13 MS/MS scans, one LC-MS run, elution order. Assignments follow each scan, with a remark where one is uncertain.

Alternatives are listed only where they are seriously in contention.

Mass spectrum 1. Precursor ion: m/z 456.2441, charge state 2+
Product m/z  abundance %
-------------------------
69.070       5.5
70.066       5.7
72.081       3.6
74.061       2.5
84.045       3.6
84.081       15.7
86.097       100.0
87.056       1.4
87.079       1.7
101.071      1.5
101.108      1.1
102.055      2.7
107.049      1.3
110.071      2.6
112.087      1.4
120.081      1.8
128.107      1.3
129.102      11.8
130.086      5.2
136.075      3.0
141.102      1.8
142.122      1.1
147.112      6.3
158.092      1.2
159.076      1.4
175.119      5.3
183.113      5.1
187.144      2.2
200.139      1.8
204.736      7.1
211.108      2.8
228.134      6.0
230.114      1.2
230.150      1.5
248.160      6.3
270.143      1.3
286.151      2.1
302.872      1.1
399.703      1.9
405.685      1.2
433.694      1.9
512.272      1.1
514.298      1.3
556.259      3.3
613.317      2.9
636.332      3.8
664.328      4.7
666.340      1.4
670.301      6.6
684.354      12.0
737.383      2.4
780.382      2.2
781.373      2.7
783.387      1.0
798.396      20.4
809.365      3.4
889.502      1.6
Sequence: INATLETK and a sodium ion in place of a proton (+21.982 Da), position not fixed by the fragments 90%
Observed mass: 910.474 Da
Fragment annotation: 147.112: y1; 248.160: y2; 512.272: y4; 613.317: y5; 684.354: y6; 798.396: y7; 399.703: y7 2+; 228.134: b2; 664.328: b6; 129.102: y1-H2O; 130.086: y1-NH3; 230.150: y2-H2O; 666.340: y6-H2O; 780.382: y7-H2O; 781.373: y7-NH3; 211.108: b2-NH3; 200.139: a2; 636.332: a6; 74.061: T immonium; 84.081: K-NH3 immonium; 86.097: L/I immonium; 87.056: N immonium; 101.108: K immonium

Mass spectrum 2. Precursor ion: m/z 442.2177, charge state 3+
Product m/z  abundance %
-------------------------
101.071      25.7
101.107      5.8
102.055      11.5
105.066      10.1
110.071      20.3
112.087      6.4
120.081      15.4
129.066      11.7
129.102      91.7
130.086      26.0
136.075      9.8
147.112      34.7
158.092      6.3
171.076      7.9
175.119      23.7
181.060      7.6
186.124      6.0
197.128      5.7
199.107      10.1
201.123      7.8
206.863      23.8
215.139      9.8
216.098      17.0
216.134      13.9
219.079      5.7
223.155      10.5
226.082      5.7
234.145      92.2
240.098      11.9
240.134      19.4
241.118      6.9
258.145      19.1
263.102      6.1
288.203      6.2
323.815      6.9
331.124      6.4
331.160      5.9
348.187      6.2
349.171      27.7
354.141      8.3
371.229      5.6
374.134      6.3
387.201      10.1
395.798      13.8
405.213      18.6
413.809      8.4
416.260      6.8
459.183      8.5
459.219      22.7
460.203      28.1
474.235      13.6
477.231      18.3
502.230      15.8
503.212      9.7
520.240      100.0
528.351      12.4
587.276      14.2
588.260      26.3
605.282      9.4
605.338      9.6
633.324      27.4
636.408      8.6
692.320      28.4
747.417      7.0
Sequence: KEFDISQQN[Deamidated]SK 85% / KEFDISQQ[Deamidated]NSK 15%
The fragments leave the site open.
PTMs: deamidation on N9
Monoisotopic mass: 1323.6307 Da
Protein: Myosin-6 (Myh6, Q02566)
Observed mass: 1323.631 Da
Fragment annotation under the best match: 147.112: y1; 234.145: y2; 349.171: y3; 477.231: y4; 692.320: y6; 258.145: b2; 405.213: b3; 520.240: b4; 633.324: b5; 129.102: y1-H2O; 130.086: y1-NH3; 216.134: y2-H2O; 331.160: y3-H2O; 459.219: y4-H2O; 460.203: y4-NH3; 587.276: y5-H2O; 588.260: y5-NH3; 240.134: b2-H2O; 241.118: b2-NH3; 387.201: b3-H2O; 502.230: b4-H2O; 503.212: b4-NH3; 101.107: a1; 201.123: int. IS; 216.098: int. SQ; 263.102: int. FD; 331.124: int. QN[Deamidated]S; 459.183: int. SQQN[Deamidated]; 101.071: Q immonium; 102.055: E immonium; 120.081: F immonium

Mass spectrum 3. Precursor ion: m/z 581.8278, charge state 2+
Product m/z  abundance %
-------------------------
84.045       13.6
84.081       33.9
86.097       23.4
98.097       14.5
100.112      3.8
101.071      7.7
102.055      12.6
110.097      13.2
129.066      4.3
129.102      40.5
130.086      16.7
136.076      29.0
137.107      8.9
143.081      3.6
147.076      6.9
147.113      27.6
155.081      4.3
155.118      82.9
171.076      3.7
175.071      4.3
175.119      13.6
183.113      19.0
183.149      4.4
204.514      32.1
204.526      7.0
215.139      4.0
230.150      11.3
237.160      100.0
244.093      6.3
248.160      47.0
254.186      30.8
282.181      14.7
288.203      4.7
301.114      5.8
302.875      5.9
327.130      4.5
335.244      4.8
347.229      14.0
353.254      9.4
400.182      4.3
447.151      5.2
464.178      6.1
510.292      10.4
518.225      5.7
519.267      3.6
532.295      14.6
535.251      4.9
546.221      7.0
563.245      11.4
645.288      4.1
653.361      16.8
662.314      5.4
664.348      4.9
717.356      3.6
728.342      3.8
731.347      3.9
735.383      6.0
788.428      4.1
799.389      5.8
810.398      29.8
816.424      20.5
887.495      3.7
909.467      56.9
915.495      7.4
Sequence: [Delta:H(2)C(2)]-VKVGNEYVTK 85%
PTMs: an acetaldehyde adduct on the N-terminus
Monoisotopic mass: 1161.6394 Da
Observed mass: 1161.641 Da
Fragment annotation: 147.113: y1; 248.160: y2; 347.229: y3; 510.292: y4; 810.398: y7; 909.467: y8; 254.186: b2; 353.254: b3; 653.361: b6; 816.424: b7; 915.495: b8; 129.102: y1-H2O; 130.086: y1-NH3; 230.150: y2-H2O; 237.160: b2-NH3; 335.244: b3-H2O; 98.097: a1; 788.428: a7; 887.495: a8; 244.093: int. NE; 301.114: int. GNE; 400.182: int. VGNE; 464.178: int. GNEY; 84.045: E-H2O immonium; 84.081: K-NH3 immonium; 102.055: E immonium; 136.076: Y immonium

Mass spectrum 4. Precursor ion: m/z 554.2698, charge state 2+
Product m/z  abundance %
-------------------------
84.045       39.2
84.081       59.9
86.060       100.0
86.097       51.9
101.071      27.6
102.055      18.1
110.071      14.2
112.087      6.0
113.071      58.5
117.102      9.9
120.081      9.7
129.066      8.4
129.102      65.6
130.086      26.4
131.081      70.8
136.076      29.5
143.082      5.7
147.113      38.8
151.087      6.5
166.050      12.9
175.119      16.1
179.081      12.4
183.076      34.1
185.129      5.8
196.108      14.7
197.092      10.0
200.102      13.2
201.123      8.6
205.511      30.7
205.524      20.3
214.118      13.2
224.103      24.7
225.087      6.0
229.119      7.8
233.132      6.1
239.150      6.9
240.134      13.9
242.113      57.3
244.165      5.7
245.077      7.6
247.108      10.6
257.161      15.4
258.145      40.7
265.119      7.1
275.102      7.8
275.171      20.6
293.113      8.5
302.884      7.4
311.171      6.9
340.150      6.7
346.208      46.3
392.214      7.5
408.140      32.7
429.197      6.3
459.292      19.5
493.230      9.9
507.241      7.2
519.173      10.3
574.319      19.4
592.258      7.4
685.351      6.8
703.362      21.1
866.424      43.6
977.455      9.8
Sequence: [Acetyl]-AQYEDIAQK 85%
PTMs: acetylation on the N-terminus
Monoisotopic mass: 1106.5244 Da
Observed mass: 1106.525 Da
Fragment annotation: 147.113: y1; 275.171: y2; 346.208: y3; 459.292: y4; 574.319: y5; 703.362: y6; 866.424: y7; 242.113: b2; 129.102: y1-H2O; 130.086: y1-NH3; 257.161: y2-H2O; 258.145: y2-NH3; 685.351: y6-H2O; 977.455: y8-NH3; 224.103: b2-H2O; 225.087: b2-NH3; 86.060: a1; 214.118: a2; 185.129: int. IA; 200.102: int. AQ; 201.123: int. DI-CO; 229.119: int. DI; 245.077: int. ED; 265.119: int. YE-CO; 275.102: int. YE-H2O; 293.113: int. YE; 408.140: int. YED; 429.197: int. EDIA; 84.045: E-H2O immonium; 84.081: K-NH3 immonium; 86.097: L/I immonium; 101.071: Q immonium; 102.055: E immonium; 136.076: Y immonium

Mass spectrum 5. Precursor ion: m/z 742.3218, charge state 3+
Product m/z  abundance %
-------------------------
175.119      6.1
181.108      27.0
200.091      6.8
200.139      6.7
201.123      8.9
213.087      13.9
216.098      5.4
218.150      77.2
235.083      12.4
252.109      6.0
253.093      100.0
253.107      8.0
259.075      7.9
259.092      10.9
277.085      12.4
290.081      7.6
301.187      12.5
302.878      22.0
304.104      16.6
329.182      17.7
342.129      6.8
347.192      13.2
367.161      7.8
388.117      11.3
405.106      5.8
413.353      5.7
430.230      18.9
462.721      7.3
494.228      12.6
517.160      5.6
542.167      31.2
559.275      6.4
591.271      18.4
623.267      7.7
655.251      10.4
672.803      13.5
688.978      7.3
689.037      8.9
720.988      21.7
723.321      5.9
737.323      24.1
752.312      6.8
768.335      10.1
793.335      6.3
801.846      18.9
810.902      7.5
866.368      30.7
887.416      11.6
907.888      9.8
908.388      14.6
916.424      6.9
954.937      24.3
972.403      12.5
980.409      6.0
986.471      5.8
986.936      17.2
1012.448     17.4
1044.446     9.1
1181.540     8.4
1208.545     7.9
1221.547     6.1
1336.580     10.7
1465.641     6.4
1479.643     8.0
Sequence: unidentified
Observed mass: 2223.944 Da

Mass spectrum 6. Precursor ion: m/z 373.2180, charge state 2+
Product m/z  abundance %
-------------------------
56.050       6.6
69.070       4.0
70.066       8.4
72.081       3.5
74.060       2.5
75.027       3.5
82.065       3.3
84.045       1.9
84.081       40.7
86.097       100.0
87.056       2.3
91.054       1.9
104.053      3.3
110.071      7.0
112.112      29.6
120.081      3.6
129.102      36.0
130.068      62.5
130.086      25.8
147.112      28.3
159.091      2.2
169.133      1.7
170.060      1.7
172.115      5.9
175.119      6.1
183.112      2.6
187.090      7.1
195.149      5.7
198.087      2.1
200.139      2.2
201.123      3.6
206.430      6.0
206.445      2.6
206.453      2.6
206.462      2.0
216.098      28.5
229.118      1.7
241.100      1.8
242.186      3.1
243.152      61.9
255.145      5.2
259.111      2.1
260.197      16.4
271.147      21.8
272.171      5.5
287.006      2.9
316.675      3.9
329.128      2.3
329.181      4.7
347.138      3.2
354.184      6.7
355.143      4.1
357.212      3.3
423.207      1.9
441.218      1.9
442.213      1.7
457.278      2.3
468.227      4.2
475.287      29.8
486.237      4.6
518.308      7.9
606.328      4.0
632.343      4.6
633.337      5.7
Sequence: [Delta:H(2)C(2)]-IMASGIK 80%
Observed mass: 744.421 Da
Fragment annotation: 147.112: y1; 260.197: y2; 475.287: y5; 606.328: y6; 271.147: b2; 486.237: b5; 129.102: y1-H2O; 130.086: y1-NH3; 242.186: y2-H2O; 457.278: y5-H2O; 468.227: b5-H2O; 112.112: a1; 243.152: a2; 198.087: int. ASG-H2O; 216.098: int. ASG; 329.181: int. ASGI; 347.138: int. MASG; 84.081: K-NH3 immonium; 86.097: L/I immonium; 104.053: M immonium

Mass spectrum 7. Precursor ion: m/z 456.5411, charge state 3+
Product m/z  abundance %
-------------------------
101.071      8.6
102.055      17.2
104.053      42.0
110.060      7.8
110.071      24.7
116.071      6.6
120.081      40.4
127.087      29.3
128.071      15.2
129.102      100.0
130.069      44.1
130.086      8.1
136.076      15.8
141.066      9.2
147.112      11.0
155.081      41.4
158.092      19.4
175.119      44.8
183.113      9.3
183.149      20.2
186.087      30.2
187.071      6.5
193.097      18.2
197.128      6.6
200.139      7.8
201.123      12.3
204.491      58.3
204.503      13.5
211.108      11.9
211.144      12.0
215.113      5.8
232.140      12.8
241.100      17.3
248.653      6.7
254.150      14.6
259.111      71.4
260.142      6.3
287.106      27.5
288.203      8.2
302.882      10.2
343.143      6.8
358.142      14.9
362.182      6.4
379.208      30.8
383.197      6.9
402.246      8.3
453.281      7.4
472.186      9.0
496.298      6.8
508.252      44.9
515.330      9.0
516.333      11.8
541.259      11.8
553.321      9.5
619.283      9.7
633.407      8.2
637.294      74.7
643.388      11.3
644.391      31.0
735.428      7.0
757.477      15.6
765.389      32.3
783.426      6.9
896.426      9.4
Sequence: [Delta:H(2)C(2)]-EMANMKEEFGR 90%
PTMs: an acetaldehyde adduct on the N-terminus
Monoisotopic mass: 1366.6010 Da
Protein: Myosin-6 (Myh6, Q02566)
Observed mass: 1366.601 Da
Fragment annotation: 175.119: y1; 232.140: y2; 379.208: y3; 508.252: y4; 637.294: y5; 765.389: y6; 383.197: y6 2+; 896.426: y7; 541.259: y9 2+; 287.106: b2; 358.142: b3; 472.186: b4; 158.092: y1-NH3; 215.113: y2-NH3; 362.182: y3-NH3; 619.283: y5-H2O; 128.071: a1; 259.111: a2; 186.087: int. AN; 260.142: int. MK; 102.055: E immonium; 104.053: M immonium; 120.081: F immonium

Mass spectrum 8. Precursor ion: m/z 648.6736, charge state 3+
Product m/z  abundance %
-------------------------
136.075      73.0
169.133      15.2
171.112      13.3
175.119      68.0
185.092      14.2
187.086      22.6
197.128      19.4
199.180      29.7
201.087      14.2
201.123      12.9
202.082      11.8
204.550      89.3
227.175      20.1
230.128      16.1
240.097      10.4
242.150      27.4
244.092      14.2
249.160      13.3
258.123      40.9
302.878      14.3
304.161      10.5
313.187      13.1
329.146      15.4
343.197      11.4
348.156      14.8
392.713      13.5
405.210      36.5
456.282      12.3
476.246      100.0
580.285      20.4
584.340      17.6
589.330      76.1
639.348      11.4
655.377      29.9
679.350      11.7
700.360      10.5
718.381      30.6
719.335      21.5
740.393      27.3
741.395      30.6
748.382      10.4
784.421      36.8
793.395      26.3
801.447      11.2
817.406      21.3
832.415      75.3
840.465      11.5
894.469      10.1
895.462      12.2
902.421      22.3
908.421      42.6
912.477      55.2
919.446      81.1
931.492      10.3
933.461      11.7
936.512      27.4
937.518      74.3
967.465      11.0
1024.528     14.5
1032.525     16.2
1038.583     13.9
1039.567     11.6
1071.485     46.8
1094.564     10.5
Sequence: [Acetyl]-KATLQAEQLSNELATER 90%
PTMs: acetylation on the N-terminus
Monoisotopic mass: 1942.9960 Da
Protein: Myosin-11 (Myh11, O08638)
Observed mass: 1942.999 Da
Fragment annotation: 175.119: y1; 304.161: y2; 405.210: y3; 476.246: y4; 589.330: y5; 832.415: y7; 919.446: y8; 1032.525: y9; 171.112: b1; 242.150: b2; 343.197: b3; 456.282: b4; 584.340: b5; 655.377: b6; 784.421: b7; 392.713: b7 2+; 912.477: b8; 700.360: y6-H2O; 902.421: y8-NH3; 894.469: b8-H2O; 201.087: int. AE; 201.123: int. LS; 202.082: int. SN; 244.092: int. NE; 313.187: int. LQA; 329.146: int. QAE

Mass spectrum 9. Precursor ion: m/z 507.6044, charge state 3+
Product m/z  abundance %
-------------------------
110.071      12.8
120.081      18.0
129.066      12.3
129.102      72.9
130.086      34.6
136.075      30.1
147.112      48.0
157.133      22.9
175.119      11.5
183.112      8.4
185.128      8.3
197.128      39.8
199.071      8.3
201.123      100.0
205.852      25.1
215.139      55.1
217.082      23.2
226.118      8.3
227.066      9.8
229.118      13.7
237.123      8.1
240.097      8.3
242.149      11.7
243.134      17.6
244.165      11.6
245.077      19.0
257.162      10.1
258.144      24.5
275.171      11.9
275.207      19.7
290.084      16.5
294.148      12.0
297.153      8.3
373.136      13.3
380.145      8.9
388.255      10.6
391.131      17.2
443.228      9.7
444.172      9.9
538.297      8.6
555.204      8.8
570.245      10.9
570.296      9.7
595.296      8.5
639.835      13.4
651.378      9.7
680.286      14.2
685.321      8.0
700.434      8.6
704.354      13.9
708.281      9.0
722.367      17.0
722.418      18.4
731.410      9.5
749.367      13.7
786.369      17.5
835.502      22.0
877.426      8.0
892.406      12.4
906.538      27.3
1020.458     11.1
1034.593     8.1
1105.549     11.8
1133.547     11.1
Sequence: no peptide assigned
Observed mass: 1519.791 Da

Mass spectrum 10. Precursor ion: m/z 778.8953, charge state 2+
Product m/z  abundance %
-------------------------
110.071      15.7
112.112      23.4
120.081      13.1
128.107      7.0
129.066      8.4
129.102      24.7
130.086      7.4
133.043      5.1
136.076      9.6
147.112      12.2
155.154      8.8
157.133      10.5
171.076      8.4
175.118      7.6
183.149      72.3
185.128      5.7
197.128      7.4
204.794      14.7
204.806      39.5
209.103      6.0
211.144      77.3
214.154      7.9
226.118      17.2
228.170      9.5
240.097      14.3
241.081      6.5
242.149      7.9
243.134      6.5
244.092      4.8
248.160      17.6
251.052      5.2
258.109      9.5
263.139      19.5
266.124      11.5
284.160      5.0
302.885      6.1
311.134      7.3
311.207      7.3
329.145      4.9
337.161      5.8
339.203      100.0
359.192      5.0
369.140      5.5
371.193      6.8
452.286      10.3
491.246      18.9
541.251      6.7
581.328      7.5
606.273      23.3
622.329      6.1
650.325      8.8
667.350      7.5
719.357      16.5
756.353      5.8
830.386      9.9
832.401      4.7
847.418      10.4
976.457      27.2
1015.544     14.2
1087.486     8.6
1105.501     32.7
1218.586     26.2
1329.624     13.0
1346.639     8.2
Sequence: [Delta:H(2)C(2)]-IAQLEEQLDNETK 85%
PTMs: an acetaldehyde adduct on the N-terminus
Monoisotopic mass: 1555.7730 Da
Protein: Myosin-9 (Myh9, Q8VDD5)
Observed mass: 1555.776 Da
Fragment annotation: 147.112: y1; 248.160: y2; 491.246: y4; 606.273: y5; 719.357: y6; 847.418: y7; 976.457: y8; 1105.501: y9; 1218.586: y10; 1346.639: y11; 211.144: b2; 339.203: b3; 452.286: b4; 581.328: b5; 129.102: y1-H2O; 130.086: y1-NH3; 359.192: y3-H2O; 830.386: y7-NH3; 1087.486: y9-H2O; 1329.624: y11-NH3; 112.112: a1; 183.149: a2; 311.207: a3; 214.154: int. QL-CO; 240.097: int. EQ-H2O; 242.149: int. QL; 243.134: int. LE; 244.092: int. NE; 258.109: int. EQ; 371.193: int. QLE

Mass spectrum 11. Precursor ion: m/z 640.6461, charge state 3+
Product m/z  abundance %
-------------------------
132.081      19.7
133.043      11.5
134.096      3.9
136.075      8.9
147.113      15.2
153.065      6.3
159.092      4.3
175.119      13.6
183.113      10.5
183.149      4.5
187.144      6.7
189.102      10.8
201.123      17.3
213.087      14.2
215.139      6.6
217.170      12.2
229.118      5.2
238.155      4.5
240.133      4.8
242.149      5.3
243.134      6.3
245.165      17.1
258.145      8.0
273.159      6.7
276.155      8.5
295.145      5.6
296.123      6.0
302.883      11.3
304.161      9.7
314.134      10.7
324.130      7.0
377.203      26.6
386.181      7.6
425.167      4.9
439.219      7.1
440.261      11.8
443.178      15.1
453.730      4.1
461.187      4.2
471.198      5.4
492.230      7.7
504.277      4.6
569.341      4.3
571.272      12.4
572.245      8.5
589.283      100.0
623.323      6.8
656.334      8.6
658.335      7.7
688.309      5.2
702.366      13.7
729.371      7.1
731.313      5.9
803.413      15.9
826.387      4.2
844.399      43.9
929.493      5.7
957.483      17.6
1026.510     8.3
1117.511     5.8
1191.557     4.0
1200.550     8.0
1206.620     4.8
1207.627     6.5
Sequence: KM[Oxidation]GVPEADLC[Carbamidomethyl]SP[Oxidation]SDLLR 35%
Observed mass: 1918.916 Da
Fragment annotation: 175.119: y1; 803.413: y7; 1191.557: y10; 658.335: b6; 729.371: b7; 844.399: b8; 957.483: b9; 1117.511: b10; 826.387: b8-H2O; 133.043: C(cam) immonium

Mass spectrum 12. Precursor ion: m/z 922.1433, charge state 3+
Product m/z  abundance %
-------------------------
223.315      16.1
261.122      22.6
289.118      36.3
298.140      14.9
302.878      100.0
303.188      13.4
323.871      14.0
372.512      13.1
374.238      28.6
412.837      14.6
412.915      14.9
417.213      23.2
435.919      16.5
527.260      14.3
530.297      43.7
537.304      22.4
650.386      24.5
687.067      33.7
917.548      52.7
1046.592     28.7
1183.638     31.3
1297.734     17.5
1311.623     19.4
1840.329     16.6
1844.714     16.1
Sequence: [Delta:H(2)C(2)]-FDKIEDMAMLTFLHEPAVLYNLK 40%
Observed mass: 2763.408 Da
Fragment annotation: 374.238: y3; 537.304: y4; 650.386: y5; 917.548: y8; 1046.592: y9; 1183.638: y10; 289.118: b2; 417.213: b3; 530.297: b4; 261.122: a2; 298.140: int. EPA; 527.260: int. FLHE

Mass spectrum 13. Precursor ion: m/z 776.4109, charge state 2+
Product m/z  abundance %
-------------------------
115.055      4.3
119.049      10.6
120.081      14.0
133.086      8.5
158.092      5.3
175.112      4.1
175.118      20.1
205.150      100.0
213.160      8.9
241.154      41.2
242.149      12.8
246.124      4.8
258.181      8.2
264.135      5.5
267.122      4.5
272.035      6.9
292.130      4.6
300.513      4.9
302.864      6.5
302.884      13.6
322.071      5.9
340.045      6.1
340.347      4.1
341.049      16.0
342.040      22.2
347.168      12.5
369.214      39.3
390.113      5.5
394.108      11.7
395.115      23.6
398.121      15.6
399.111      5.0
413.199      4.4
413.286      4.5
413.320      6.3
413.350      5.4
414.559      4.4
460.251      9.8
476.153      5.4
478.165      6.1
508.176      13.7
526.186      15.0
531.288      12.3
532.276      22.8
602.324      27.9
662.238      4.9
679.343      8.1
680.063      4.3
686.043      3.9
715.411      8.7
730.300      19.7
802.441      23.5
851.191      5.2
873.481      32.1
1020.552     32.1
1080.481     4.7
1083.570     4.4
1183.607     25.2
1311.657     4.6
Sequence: [Formyl]-VIQYFASIAAIGDR 90%
PTMs: formylation on the N-terminus
Monoisotopic mass: 1550.8093 Da
Protein: Myosin-6 (Myh6, Q02566)
Observed mass: 1550.807 Da
Fragment annotation: 175.118: y1; 347.168: y3; 460.251: y4; 531.288: y5; 602.324: y6; 715.411: y7; 802.441: y8; 873.481: y9; 1020.552: y10; 1183.607: y11; 1311.657: y12; 241.154: b2; 369.214: b3; 532.276: b4; 679.343: b5; 158.092: y1-NH3; 213.160: a2; 242.149: int. IQ; 264.135: int. QY-CO; 292.130: int. QY; 120.081: F immonium

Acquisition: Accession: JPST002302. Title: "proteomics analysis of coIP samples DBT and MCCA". organism=Mus musculus. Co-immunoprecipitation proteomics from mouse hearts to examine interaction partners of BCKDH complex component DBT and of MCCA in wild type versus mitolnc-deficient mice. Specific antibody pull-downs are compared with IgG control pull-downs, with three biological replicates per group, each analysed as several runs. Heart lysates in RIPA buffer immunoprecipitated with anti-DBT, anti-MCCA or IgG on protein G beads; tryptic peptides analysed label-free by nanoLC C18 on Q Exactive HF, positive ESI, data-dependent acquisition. Sample details: genotype: wild type; treatment: IgG control pull-down. The protease used was trypsin. Fragmentation used: HCD.